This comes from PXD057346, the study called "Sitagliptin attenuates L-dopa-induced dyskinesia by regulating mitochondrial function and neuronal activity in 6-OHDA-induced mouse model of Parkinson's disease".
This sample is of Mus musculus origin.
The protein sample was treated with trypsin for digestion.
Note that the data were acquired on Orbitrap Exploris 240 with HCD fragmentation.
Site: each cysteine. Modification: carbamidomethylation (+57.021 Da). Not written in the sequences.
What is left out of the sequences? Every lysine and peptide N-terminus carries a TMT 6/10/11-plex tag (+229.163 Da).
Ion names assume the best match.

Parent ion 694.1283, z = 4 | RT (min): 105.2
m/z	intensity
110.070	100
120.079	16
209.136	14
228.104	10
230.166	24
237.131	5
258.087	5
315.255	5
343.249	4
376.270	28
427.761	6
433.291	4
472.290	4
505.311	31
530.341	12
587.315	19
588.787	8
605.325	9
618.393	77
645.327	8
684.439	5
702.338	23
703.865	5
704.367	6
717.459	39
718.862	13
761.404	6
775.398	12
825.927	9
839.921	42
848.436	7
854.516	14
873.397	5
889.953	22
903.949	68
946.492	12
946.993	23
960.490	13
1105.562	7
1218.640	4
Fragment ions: y1 (376.270); y2 (505.311); y3 (618.393); y4 (717.459); y5 (854.516); y5^2+ (427.761); b1 (343.249); b2 (472.290); b3 (587.315); b4 (702.338); b6 (873.397); b8^2+ (588.787); b9^2+ (645.327); b10^2+ (718.862); b11^2+ (775.398); b12^2+ (839.921); b13^2+ (903.949); b14^2+ (960.490); a1 (315.255); internal HV-28 (209.136); internal HV (237.131); imm(H) (110.070); imm(F) (120.079); tag ion (230.166)
Assignment: IEDN[Deamidated]GNFRLFLEQIHVLEK [98%]
Modified residues: deamidation on N4 | Calculated monoisotopic mass: 2772.5216 Da | Intensity explained: 80%